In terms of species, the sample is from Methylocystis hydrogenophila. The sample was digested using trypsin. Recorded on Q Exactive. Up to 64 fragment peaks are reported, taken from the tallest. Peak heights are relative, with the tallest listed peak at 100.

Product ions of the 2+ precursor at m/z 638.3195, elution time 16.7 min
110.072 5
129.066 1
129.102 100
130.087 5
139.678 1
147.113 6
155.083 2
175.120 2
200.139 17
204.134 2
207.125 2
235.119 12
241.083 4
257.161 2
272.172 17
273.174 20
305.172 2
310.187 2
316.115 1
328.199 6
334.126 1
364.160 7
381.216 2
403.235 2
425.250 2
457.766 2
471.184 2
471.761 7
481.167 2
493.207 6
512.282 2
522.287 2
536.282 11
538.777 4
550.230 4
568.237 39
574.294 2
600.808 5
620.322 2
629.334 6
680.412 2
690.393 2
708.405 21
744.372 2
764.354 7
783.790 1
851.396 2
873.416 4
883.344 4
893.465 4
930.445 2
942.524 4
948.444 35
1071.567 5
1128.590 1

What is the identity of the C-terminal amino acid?
Glycine, written G.

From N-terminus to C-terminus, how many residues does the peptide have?
Residue count: 13.

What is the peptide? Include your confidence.
AGAKPSPVPHEEG (0.99)

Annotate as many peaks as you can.
y(5)+: 568.237
y(9)+: 948.444
b(8)+: 708.405
int AK: 200.139
int PH: 235.119
b(11)++: 536.282
b(10)++: 471.761
y(7)+: 764.354
int PHE: 364.160
b(4)+: 328.199
int PHEE: 493.207
Imm-H: 110.072
b(11)+: 1071.567
b(12)++: 600.808
b(10)+: 942.524
y(5)-H2O+: 550.230
y(10)++: 538.777
y(4)+: 471.184
y(8)+: 851.396
int GAK: 257.161
b(5)+: 425.250
y(9)-H2O+: 930.445
b(9)++: 403.235
int PSPV: 381.216
b(6)+: 512.282
a(8)+: 680.412
b(4)-H2O+: 310.187
int PH-CO: 207.125
b(7)++: 305.172
b(8)-H2O+: 690.393
y(11)++: 574.294
b(2)+: 129.066
y(3)+: 334.126
y(3)-H2O+: 316.115

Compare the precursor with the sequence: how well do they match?
The calculated m/z equals 638.3200; accordingly, the error equals -0.8 ppm.

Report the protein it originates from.
Glycosyltransferase (F7D13_14155, A0ABX6EM26, Methylocystis rosea), residues 374 to 386; the same sequence is also encoded elsewhere (other genes: 1).